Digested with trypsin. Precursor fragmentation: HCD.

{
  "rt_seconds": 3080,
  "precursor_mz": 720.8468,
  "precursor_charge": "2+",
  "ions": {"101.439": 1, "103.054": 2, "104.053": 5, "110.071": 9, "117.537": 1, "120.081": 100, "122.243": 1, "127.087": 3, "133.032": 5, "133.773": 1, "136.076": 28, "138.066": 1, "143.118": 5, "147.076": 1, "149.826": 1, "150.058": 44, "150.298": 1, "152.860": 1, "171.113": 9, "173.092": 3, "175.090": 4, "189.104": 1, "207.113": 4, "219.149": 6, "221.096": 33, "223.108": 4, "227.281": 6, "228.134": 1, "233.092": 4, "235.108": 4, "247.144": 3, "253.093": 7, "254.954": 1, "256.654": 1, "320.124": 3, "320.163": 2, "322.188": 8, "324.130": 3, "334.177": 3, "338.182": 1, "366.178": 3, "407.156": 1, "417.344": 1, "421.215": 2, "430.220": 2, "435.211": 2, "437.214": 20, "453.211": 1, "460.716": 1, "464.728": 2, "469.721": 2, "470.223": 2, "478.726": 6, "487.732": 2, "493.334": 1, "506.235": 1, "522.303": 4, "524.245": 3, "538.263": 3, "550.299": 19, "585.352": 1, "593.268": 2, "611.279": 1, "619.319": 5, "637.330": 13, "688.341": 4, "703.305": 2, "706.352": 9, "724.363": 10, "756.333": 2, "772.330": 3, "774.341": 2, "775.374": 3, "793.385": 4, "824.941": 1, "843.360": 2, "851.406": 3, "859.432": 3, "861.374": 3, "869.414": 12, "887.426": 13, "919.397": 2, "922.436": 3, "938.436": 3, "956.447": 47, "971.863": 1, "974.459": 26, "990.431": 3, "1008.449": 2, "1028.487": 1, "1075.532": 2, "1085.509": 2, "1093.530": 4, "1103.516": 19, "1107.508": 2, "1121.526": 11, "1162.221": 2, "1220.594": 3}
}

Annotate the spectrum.
immonium M 104.053
immonium H 110.071
immonium F 120.081
immonium Y 136.076
int VA-CO 143.118
y1 150.058
int VA 171.113
int SF-CO 207.113
int FV-CO 219.149
y2 221.096
int SF 235.108
int FV 247.144
int HD 253.093
y3 320.163
b3 322.188
int AHD 324.130
int SFV 334.177
int HDI 366.178
b8-H2O^2 435.211
b4 437.214
int HDIS 453.211
b9-H2O^2 478.726
b9^2 487.732
a5 522.303
b5 550.299
b6-H2O 619.319
b6 637.330
b7-H2O 706.352
b7 724.363
a8 859.432
b8-H2O 869.414
b8 887.426
b9-H2O 956.447
b9 974.459
a10 1093.530
b10-H2O 1103.516
b10 1121.526
b11 1220.594

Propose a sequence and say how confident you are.
IAHDISSYSFVAM (confidence 99%)

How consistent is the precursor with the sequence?
theoretical_mz=720.8450; error=+2.5 ppm.

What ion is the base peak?
m/z 120.081: immonium F, the immonium ion of phenylalanine.

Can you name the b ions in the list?
b3, b4, b5, b6, b7, b8, b9, b10 and b11.